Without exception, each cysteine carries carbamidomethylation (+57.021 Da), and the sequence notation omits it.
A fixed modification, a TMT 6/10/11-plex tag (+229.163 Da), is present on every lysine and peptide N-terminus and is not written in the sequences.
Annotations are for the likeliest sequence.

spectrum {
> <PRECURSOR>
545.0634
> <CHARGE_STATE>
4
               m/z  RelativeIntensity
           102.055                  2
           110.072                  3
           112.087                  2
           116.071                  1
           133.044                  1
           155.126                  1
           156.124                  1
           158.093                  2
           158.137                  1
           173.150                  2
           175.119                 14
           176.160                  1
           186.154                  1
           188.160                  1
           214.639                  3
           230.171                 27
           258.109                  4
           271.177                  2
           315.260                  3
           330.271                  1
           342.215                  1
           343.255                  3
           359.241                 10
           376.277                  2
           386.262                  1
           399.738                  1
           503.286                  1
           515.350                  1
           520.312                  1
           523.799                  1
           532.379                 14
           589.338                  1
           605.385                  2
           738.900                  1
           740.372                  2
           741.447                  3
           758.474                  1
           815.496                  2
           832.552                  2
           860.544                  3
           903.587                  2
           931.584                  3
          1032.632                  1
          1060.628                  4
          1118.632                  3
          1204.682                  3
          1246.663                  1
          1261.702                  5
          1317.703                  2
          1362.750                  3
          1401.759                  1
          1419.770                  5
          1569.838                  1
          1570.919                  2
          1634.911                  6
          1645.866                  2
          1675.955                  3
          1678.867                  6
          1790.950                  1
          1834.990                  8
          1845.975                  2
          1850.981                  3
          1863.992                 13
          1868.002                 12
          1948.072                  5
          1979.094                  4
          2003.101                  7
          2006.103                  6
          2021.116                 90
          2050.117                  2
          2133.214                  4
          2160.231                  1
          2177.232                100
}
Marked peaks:
175.119  y1 +R
532.379  y2 +K
758.474  y4 +PE
815.496  y5 +G
1246.663  y10
1317.703  y11 +A
1834.990  y13 +CK
343.255  b1 +I
503.286  b2 +C
860.544  b3 +K
931.584  b4 +A
1060.628  b5 +E
1204.682  b7 +GS
1261.702  b8 +G
1362.750  b9 +T
1419.770  b10 +G
1645.866  b12 +PE
158.093  y1-NH3
515.350  y2-NH3
741.447  y4-NH3
399.738  y5-NH3++
1401.759  b10-H2O
315.260  a1
832.552  a3
903.587  a4
1032.632  a5
2177.232  prec
258.109  internal AEG
589.338  internal CKA
102.055  imm E
112.087  imm R-NH3
133.044  imm C(cam)
230.171  tag ion
First choice: ICKAEGSGTGPEKR
Reliability: 0.99
Modified residues: only the fixed ones
Mass error: +0.1 ppm
Explained intensity: 51%
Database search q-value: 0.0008
Observed mass: 2176.224 Da
Residues the ladder does not order: G6-S7, P11-E12

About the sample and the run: Taxonomy: Homo sapiens. Conditions of this sample: strain: iPSC line with NKX2-1 GFP and SFTPC tdTomato reporters; material: iPSC-derived alveolar epithelial type 2 cells; genotype: doxycycline-inducible KRAS G12D in AAVS1; extract: whole proteome; tmt mix: doxycycline vs vehicle. The enzyme used for digestion was trypsin. Instrument: Q Exactive HF-X. Processing: isotope clusters collapsed and converted to charge 1; other peaks left as measured.